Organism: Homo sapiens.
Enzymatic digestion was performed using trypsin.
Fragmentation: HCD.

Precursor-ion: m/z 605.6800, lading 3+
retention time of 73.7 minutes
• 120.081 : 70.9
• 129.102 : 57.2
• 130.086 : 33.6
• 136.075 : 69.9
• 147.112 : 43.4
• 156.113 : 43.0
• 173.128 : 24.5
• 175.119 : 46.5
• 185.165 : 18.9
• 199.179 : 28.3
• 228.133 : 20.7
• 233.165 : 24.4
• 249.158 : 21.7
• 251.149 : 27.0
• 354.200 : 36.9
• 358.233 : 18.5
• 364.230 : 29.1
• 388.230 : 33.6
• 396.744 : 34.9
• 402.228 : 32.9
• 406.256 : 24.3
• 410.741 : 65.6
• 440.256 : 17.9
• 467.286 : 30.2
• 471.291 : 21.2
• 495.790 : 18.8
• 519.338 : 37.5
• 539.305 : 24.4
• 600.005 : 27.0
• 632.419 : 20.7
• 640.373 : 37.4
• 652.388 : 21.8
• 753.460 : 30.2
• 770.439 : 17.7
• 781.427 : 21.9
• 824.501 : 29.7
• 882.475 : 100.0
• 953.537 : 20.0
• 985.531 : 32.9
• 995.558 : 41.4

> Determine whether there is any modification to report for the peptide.
Yes, specifically carbamylation on the N-terminus.

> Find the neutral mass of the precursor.
First m/z − 1.00728, then × 3: 1814.018 Da.

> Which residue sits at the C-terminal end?
It is arginine (R).

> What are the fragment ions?
m/z 175.119: y1
m/z 539.305: y4
m/z 652.388: y5
m/z 781.427: y6
m/z 882.475: y7
m/z 995.558: y8
m/z 354.200: b5++
m/z 410.741: b6++
m/z 467.286: b7++
m/z 402.228: b6-NH3++
m/z 600.005: precursor-NH3+++
m/z 364.230: int HLI

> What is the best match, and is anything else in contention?
(carb)-RKLEHLITELVHQR (confidence 0.99)